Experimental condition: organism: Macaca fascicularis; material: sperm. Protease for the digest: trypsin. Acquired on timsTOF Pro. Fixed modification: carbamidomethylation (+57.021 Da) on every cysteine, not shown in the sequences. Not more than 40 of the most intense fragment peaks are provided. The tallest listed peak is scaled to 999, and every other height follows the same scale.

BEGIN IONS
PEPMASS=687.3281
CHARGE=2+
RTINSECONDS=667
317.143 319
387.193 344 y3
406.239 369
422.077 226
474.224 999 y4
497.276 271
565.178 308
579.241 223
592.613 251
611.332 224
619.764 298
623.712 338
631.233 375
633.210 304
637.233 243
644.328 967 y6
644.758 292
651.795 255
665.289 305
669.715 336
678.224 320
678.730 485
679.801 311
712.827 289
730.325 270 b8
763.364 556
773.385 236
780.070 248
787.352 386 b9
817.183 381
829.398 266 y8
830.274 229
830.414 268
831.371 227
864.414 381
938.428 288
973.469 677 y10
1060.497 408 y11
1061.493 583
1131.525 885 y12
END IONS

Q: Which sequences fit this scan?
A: ELASGSGQGLSPDR
Match confidence: confident
Other candidates: none